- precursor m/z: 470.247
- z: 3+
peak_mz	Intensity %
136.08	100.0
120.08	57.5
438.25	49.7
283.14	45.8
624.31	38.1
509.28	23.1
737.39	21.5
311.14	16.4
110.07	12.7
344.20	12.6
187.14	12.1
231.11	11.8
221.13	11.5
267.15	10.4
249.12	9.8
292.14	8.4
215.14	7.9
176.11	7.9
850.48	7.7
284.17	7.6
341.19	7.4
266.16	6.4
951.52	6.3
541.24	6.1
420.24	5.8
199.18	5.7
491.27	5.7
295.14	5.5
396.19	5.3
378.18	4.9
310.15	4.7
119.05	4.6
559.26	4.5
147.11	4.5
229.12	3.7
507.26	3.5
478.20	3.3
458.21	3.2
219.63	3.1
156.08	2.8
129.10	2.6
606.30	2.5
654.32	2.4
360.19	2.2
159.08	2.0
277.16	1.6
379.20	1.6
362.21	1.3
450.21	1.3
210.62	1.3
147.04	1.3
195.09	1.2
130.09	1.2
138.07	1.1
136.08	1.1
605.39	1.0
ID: YFFTLIDAPGHK
P(correct): 0.99
Modifications: none | Theoretical neutral mass: 1407.7187 Da | Bond coverage: 10 of 11 | From protein: Elongation factor 1-alpha (ef1a, A0A060HQ54) | Stretches of unproven order: Y1-F2
Peak identities: imm. Y at 136.08, imm. F at 120.08, y(4) at 438.25, a(2) at 283.14, y(6) at 624.31, y(5) at 509.28, y(7) at 737.39, b(2) at 311.14, imm. H at 110.07, int(FTL-H2O) at 344.20, int(TL-CO) at 187.14, int(FT-H2O) at 231.11, int(FT-CO) at 221.13, y(2)-NH3 at 267.15, int(FT) at 249.12, int(PGH) at 292.14, int(TL) at 215.14, y(8) at 850.48, y(2) at 284.17, y(3) at 341.19, y(2)-H2O at 266.16, y(9) at 951.52, b(4)-H2O at 541.24, y(4)-H2O at 420.24, int(FF) at 295.14, int(FFT) at 396.19, int(FFT-H2O) at 378.18, b(4) at 559.26, y(1) at 147.11, int(ID) at 229.12, b(3) at 458.21, y(4)++ at 219.63, y(1)-H2O at 129.10, y(6)-H2O at 606.30, b(5)-H2O at 654.32, y(7)-H2O++ at 360.19, int(FTL) at 362.21, int(GH) at 195.09, y(1)-NH3 at 130.09

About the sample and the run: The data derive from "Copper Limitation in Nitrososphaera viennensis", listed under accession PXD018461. The sample under study is from Nitrososphaera viennensis EN76. Sample details: strain: EN76; material: cells; treatment: copper limitation (TETA chelator); time: 13 days; extract: TRIzol protein extract. Protease: trypsin. Instrument of acquisition: Q Exactive Plus. Fragment peaks have been charge-reduced to 1+ wherever their charge could be determined.